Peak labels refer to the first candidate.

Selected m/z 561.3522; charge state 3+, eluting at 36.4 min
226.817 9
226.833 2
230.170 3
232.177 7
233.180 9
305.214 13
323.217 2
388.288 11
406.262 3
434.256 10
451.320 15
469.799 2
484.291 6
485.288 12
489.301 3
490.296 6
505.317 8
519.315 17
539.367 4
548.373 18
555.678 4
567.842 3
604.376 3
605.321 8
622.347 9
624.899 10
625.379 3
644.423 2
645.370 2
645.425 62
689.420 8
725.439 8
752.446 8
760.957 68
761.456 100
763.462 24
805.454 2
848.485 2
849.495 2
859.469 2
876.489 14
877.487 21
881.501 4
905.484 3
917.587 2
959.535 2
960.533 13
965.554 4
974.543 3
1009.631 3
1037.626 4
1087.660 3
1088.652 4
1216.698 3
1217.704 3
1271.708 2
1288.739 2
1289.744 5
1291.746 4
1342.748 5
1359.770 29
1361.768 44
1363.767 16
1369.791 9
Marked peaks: y3 = 645.425, y2 = 548.373, b4^2+ = 519.315, y1 = 451.320, cleaved tag = 305.214, b1 = 434.256, y6^2+ = 624.899, b3 = 605.321, y4^2+ = 539.367, b4 = 1037.626, precursor-NH3^3+ = 555.678, a4 = 1009.631, b5^2+ = 567.842, a1 = 406.262, internal-GNK[TMTpro] = 604.376, y3^2+ = 323.217
Top candidate: [TMTpro]-EGNK[TMTpro]PPK[TMTpro]
Posterior probability: 0.99
Modifications: a TMTpro tag on the N-terminus, a TMTpro tag on K4 and a TMTpro tag on K7; Molecular formula: C57[13C]21H131N13[15N]6O20; Precursor mass error: +0.2 ppm; Matched intensity: 26%; Cleavages seen: 5 of 6; Precursor neutral mass: 1681.035 Da; Residues the ladder does not order: G2-N3

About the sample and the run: The digestion used trypsin. Acquired on Orbitrap Fusion Lumos.